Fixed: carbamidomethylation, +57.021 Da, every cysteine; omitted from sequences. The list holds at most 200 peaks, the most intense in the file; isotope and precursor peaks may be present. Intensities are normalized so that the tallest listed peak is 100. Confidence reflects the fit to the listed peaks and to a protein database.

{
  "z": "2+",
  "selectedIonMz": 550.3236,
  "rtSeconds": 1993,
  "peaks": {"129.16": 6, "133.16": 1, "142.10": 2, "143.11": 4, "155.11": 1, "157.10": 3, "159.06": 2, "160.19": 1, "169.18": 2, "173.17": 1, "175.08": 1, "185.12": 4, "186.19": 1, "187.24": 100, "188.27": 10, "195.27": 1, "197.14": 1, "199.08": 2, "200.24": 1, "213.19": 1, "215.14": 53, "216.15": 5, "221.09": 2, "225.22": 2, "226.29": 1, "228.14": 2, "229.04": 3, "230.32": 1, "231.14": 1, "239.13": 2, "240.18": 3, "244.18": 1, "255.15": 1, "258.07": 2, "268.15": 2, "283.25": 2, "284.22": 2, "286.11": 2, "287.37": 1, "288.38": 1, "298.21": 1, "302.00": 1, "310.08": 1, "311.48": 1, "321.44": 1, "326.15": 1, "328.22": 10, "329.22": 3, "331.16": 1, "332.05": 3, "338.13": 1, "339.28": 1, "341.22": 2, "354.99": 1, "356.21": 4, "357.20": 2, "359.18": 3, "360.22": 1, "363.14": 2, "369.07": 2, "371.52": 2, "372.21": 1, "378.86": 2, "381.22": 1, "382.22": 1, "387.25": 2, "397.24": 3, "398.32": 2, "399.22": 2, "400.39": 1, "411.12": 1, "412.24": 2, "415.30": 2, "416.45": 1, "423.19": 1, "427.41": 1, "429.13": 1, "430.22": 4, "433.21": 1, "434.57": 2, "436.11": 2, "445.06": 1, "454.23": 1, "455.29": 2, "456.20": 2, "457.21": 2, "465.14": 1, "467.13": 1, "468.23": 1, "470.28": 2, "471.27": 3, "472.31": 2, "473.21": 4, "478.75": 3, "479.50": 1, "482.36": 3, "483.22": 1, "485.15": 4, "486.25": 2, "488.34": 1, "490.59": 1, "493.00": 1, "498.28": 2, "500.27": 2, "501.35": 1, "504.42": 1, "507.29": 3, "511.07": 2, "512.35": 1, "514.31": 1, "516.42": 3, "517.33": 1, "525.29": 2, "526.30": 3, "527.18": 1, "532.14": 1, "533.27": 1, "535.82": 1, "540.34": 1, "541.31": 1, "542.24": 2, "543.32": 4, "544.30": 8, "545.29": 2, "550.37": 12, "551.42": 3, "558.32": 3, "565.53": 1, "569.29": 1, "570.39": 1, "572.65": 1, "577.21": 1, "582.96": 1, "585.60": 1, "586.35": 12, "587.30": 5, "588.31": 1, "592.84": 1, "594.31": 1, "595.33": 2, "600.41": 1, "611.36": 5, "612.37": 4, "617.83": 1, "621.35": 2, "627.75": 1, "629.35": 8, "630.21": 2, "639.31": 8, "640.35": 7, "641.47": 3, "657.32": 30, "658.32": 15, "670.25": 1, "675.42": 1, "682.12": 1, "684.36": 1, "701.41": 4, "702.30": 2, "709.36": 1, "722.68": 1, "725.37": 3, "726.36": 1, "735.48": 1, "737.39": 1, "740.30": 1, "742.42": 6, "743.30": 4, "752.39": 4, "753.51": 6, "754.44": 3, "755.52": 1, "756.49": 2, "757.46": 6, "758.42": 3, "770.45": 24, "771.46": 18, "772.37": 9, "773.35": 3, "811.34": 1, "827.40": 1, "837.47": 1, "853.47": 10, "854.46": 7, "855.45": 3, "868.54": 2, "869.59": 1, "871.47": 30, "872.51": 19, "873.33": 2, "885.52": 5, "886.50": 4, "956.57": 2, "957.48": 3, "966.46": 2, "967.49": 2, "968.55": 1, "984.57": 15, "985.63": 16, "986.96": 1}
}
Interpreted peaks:
- 471.27: y4
- 701.41: y6 +TE
- 772.37: y7 +A
- 885.52: y8 +I
- 215.14: b2 +TI
- 328.22: b3 +I
- 399.22: b4 +A
- 500.27: b5 +T
- 629.35: b6 +E
- 757.46: b7 +K
- 871.47: b8 +N
- 984.57: b9 +I
- 482.36: b5-H2O
- 611.36: b6-H2O
- 853.47: b8-H2O
- 966.46: b9-H2O
- 187.24: a2
- 956.57: a9
- 483.22: b5-H2O 13C
- 501.35: b5 13C
- 630.21: b6 13C
- 758.42: b7 13C
- 773.35: y7 13C
- 872.51: b8 13C
Peptide: TIIATEKNIP
How sure: confident
Next best: none
Calculated mass: 1098.6285 Da; Matched intensity: 39%; Bond coverage: 8 of 9; Specificity: one end was not made by the enzyme

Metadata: Derived from Sus scrofa domesticus. Experimental condition: strain: Duroc; material: seminal plasma extracellular vesicles; method: nano-LC C18, Orbitrap Fusion Lumos, positive mode, data-dependent acquisition. Cleavage enzyme: trypsin. The peptide ions were fragmented by HCD. Fragments were measured at unit resolution, so match them within 0.5 m/z.